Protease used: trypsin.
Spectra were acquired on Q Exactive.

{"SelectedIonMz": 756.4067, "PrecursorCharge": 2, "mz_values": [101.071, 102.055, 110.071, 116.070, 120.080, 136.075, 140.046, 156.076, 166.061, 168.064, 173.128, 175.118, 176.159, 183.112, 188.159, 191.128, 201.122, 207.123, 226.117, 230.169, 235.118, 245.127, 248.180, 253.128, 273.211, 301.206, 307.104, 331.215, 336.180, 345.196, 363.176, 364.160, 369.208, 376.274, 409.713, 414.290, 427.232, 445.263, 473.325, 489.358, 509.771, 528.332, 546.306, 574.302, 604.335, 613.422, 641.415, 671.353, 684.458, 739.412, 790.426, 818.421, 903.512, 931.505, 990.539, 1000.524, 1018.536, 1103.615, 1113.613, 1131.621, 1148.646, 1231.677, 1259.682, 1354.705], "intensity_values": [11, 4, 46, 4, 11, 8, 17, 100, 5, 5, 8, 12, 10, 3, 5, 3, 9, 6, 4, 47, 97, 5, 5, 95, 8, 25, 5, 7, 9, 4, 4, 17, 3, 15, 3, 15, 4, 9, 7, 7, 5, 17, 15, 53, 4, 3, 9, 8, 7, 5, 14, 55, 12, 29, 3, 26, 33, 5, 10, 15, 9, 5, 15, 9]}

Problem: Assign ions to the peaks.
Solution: {"156.076": "y1 +H", "253.128": "y2 +P", "331.215": "b1 +[+229.1629]-T", "445.263": "b2 +N", "574.302": "b3 +E", "671.353": "b4 +P", "818.421": "b5 +F", "931.505": "b6 +I", "1018.536": "b7 +S", "1131.621": "b8 +L", "1259.682": "b9 +Q", "235.118": "y2-H2O", "363.176": "y3-H2O", "364.160": "y3-NH3", "1000.524": "b7-H2O", "1113.613": "b8-H2O", "546.306": "a3", "790.426": "a5", "903.512": "a6", "990.539": "a7", "1231.677": "a9", "173.128": "internal IS-CO", "183.112": "internal IS-H2O", "201.122": "internal IS", "226.117": "internal QP", "245.127": "internal PF", "101.071": "Imm-Q", "102.055": "Imm-E", "110.071": "Imm-H", "120.080": "Imm-F", "230.169": "cleaved tag"}

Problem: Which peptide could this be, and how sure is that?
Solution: [+229.1629]-TNEPFISLQPH - 0.99

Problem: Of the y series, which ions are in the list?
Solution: y1 and y2.

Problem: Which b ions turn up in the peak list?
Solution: b1, b2, b3, b4, b5, b6, b7, b8 and b9.

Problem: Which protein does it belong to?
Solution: Laminin G domain-containing protein (NEMVEDRAFT_v1g245332, A7SHM6), residues 293 to 303.